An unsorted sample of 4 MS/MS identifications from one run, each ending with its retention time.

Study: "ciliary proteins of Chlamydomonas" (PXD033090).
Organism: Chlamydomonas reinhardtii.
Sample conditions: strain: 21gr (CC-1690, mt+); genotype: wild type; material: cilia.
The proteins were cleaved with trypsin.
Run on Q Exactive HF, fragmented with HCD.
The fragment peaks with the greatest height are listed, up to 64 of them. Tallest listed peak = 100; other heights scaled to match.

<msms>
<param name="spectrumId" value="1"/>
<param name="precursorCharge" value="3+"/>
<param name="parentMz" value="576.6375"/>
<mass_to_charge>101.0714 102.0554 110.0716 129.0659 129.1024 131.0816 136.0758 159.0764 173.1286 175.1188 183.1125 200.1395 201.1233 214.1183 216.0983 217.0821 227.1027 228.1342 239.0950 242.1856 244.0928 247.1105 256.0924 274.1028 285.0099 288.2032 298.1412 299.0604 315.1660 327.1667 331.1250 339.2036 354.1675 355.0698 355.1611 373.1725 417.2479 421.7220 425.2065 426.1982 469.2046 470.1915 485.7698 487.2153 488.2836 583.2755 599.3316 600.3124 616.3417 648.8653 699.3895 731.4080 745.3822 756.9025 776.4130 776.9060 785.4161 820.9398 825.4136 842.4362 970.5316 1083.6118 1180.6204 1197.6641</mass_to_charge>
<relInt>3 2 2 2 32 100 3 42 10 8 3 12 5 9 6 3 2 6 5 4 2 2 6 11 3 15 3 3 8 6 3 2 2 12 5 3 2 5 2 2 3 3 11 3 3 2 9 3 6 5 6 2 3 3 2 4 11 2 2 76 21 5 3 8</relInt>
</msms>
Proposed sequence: SAGDTVNIKPEQAELR
Confidence: near certain
Explained peaks:
101.0714	imm Q
102.0554	imm E
129.0659	internal-AG
131.0816	a2+
159.0764	b2+
173.1286	internal-TV-CO
175.1188	y1+
183.1125	internal-TV-H2O
200.1395	internal-NI-CO
201.1233	internal-TV
214.1183	internal-VN
216.0983	b3+
217.0821	internal-DT
227.1027	internal-PE
228.1342	internal-NI
242.1856	internal-IK
244.0928	internal-AGD
256.0924	internal-GDT-H2O
274.1028	internal-GDT
288.2032	y2+
315.1660	internal-TVN
331.1250	b4+
355.1611	internal-PEQ
373.1725	internal-GDTV
417.2479	y3+
421.7220	y7++
426.1982	internal-PEQA
485.7698	y8++
488.2836	y4+
599.3316	y10++
616.3417	y5+
648.8653	y11++
699.3895	y12++
745.3822	y6+
756.9025	y13++
776.4130	y14-H2O++
776.9060	y14-NH3++
785.4161	y14++
820.9398	y15++
825.4136	y7-NH3+
842.4362	y7+
970.5316	y8+
1083.6118	y9+
1180.6204	y10-NH3+
1197.6641	y10+
tR = 51.5 min

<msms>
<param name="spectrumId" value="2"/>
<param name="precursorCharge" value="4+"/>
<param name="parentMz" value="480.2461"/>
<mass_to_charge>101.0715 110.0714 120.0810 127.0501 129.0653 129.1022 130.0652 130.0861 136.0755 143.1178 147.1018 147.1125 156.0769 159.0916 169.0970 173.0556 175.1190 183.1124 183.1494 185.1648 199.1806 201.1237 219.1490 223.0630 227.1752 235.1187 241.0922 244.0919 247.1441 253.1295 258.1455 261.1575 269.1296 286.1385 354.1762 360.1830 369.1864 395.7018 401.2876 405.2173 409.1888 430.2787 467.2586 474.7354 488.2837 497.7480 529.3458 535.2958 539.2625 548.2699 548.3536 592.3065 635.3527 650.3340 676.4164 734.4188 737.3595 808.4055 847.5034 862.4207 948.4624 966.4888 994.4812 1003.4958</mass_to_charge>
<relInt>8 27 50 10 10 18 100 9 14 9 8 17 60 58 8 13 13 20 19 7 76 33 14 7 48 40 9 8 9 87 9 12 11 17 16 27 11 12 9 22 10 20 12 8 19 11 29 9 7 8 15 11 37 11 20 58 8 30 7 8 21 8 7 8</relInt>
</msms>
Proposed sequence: RHDQLSAWTAGDIITPH
Confidence: near certain
Explained peaks:
101.0715	imm Q
110.0714	imm H
156.0769	y1+
159.0916	imm W
235.1187	y2-H2O+
244.0919	internal-AGD
253.1295	y2+
269.1296	b4++
286.1385	internal-GDI
354.1762	y3+
360.1830	b6-H2O++
369.1864	b6++
395.7018	b7-H2O++
409.1888	b3+
467.2586	y4+
497.7480	b8++
539.2625	b9-H2O++
548.2699	b9++
650.3340	b5+
737.3595	b6+
808.4055	b7+
966.4888	a8+
994.4812	b8+
tR = 103.6 min

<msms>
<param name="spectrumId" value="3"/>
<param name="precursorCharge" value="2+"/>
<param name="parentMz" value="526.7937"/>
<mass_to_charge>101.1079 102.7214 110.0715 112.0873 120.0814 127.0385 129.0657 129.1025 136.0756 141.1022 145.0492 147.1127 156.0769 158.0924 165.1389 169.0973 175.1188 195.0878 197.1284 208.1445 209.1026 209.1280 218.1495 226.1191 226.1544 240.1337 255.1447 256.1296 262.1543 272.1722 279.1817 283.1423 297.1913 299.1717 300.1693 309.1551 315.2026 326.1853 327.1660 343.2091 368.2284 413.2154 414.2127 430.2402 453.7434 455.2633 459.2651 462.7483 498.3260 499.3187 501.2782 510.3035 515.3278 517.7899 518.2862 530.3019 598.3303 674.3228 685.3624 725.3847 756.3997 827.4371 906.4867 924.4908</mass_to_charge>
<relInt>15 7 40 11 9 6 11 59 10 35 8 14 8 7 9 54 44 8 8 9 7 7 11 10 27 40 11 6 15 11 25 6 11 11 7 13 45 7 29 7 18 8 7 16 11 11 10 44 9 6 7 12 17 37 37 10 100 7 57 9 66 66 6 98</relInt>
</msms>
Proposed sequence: KPAASPAPASR
Confidence: very likely
Explained peaks:
101.1079	a1+
112.0873	imm R-NH3
141.1022	internal-PA-CO
158.0924	y1-NH3+
169.0973	internal-PA
175.1188	y1+
208.1445	b2-H2O+
209.1280	b2-NH3+
226.1544	b2+
240.1337	internal-PAA
256.1296	internal-ASP
262.1543	y2+
279.1817	b3-H2O+
297.1913	b3+
327.1660	internal-PAAS
368.2284	b4+
413.2154	y4-NH3+
430.2402	y4+
453.7434	y10-H2O++
455.2633	b5+
462.7483	y10++
501.2782	y5+
517.7899	parent-H2O++
518.2862	parent-NH3++
598.3303	y6+
685.3624	y7+
756.3997	y8+
827.4371	y9+
906.4867	y10-H2O+
924.4908	y10+
tR = 4.3 min

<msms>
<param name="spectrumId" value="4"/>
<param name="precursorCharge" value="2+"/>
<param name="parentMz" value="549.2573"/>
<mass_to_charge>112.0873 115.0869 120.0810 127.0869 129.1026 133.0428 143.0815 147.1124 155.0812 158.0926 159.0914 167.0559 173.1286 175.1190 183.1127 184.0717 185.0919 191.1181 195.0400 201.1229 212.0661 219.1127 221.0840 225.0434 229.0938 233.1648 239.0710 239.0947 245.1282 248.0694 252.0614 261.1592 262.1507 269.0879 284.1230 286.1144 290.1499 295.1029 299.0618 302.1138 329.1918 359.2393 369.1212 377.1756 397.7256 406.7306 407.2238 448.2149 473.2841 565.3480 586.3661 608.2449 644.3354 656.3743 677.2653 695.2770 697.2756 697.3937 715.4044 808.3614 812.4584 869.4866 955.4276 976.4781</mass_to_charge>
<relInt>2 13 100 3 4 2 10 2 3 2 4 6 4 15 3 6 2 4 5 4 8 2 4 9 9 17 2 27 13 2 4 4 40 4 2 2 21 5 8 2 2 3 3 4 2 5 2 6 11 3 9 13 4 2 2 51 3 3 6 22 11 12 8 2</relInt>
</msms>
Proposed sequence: AAFLSC[+57.0215]ADSR
Confidence: near certain
Explained peaks:
112.0873	imm R-NH3
115.0869	a2+
120.0810	imm F
133.0428	imm C(cam)
143.0815	b2+
158.0926	y1-NH3+
173.1286	internal-LS-CO
175.1190	y1+
183.1127	internal-LS-H2O
191.1181	internal-AF-CO
201.1229	internal-LS
219.1127	internal-AF
233.1648	internal-FL-CO
248.0694	internal-SC[+57.0215]
261.1592	internal-FL
262.1507	y2+
290.1499	b3+
377.1756	y3+
448.2149	y4+
608.2449	y5+
677.2653	y6-H2O+
695.2770	y6+
808.3614	y7+
955.4276	y8+
tR = 28.7 min